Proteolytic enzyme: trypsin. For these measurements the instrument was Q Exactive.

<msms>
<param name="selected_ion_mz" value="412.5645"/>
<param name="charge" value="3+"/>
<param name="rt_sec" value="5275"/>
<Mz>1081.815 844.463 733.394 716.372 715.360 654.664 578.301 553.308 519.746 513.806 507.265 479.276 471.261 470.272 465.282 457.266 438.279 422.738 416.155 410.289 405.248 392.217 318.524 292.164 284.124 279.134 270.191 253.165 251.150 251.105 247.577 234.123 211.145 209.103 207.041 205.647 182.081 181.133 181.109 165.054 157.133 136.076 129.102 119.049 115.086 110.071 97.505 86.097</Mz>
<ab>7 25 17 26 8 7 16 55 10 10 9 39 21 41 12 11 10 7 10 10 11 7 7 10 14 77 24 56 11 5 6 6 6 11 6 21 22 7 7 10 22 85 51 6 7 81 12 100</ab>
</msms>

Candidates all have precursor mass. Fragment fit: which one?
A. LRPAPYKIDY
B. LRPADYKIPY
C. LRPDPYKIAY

LRPADYKIPY, candidate B. b and y ions that find a matching peak: 3 for A, 10 for B and 2 for C.

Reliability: 0.99
Marked peaks: 182.081 = y1, 279.134 = y2, 392.217 = y3, 270.191 = b2, 438.279 = b4, 553.308 = b5, 716.372 = b6, 844.463 = b7, 422.738 = b7++, 479.276 = b8++, 253.165 = b2-NH3, 470.272 = b8-H2O++, 410.289 = a4, 211.145 = int IP, 284.124 = int PAD, 292.164 = int YK, 405.248 = int YKI, 86.097 = imm L/I, 136.076 = imm Y